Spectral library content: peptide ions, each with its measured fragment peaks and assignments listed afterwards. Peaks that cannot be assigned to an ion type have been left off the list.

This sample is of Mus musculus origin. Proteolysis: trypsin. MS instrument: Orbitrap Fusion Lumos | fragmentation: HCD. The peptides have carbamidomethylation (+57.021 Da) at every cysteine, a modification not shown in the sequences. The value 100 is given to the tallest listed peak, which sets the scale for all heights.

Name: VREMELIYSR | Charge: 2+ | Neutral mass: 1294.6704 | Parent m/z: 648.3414
# mass/charge|Rel. Int. (%)|ion
136.0753|51|imm(Y)
175.1189|73|y1+
239.1500|59|b2-NH3+
245.1249|31|y2-NH3+
256.1754|22|b2+
368.1937|23|b3-NH3+
408.1870|43|y3-NH3+
425.2139|21|y3+
639.3315|41|precursor-H2O++
639.8352|61|precursor-NH3++
645.3102|24|b5+
651.3801|29|y5+
758.3910|47|b6+
780.4267|24|y6+
843.4779|34|a7+
871.4686|60|b7+
911.4672|34|y7+
1034.5355|29|b8+
1040.5121|100|y8+
1121.5518|30|b9+
Chance of being right: 99%

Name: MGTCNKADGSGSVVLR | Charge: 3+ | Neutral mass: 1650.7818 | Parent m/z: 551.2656
# mass/charge|Rel. Int. (%)|ion
175.1190|51|y1+
189.0688|22|b2+
387.2726|24|y3+
436.2373|23|y9-H2O++
486.3405|12|y4+
545.2626|12|precursor-H2O+++
573.3748|19|y5+
601.8304|13|y12++
630.3944|39|y6+
681.8407|30|y13++
717.4350|11|y7+
732.3606|30|y14++
751.8750|27|y15-H2O++
752.3641|30|y15-NH3++
760.8782|100|y15++
774.4523|32|y8+
889.4724|33|y9+
960.5167|29|y10+
Chance of being right: 99%

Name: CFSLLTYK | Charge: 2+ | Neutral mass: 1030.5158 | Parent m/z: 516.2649
# mass/charge|Rel. Int. (%)|ion
120.0805|26|imm(F)
129.1020|19|y1-H2O+
130.0858|10|y1-NH3+
133.0428|26|a1+
147.1128|31|y1+
280.1106|100|a2+
308.1072|14|b2+
310.1763|31|y2+
395.1404|16|b3+
411.2247|24|y3+
415.2567|12|internal SLLT
507.2565|11|precursor-H2O++
524.3085|30|y4+
637.3894|10|y5+
724.4238|84|y6+
871.4871|23|y7+
Chance of being right: 99%